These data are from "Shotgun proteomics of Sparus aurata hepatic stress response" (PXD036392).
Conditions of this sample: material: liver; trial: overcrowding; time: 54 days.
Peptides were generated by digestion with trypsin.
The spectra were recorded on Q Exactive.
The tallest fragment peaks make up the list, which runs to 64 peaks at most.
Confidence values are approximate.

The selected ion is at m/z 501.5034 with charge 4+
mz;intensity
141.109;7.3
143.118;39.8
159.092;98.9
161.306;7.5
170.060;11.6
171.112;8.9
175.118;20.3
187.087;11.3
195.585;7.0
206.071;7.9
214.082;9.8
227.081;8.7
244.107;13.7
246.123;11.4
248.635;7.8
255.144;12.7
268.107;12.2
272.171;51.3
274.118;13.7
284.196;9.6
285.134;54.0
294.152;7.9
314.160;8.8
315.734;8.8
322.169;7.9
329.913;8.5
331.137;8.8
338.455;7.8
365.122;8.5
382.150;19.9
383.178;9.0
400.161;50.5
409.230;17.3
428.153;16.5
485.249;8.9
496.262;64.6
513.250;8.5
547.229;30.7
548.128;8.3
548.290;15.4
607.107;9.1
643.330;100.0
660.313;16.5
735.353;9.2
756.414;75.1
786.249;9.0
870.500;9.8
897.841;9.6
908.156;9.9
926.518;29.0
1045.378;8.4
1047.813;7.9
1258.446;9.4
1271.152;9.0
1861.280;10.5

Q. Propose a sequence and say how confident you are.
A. FHDFLGSSWGILFSHPR 0.99

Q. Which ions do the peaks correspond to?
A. internal LG-CO = 143.118 | immonium W = 159.092 | internal LG = 171.112 | y1 = 175.118 | internal WG = 244.107 | y4++ = 248.635 | y2-NH3 = 255.144 | y2 = 272.171 | b4++ = 274.118 | internal GIL = 284.196 | b2 = 285.134 | y5++ = 322.169 | internal SWG = 331.137 | b3-H2O = 382.150 | b3 = 400.161 | y3 = 409.230 | internal LFSH = 485.249 | y4 = 496.262 | b4 = 547.229 | y9-NH3++ = 548.290 | y5 = 643.330 | b5 = 660.313 | y6 = 756.414 | y8 = 926.518

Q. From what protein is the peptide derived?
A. Peroxiredoxin-6 (prdx6, A0A671V7L5), residues 24 to 40.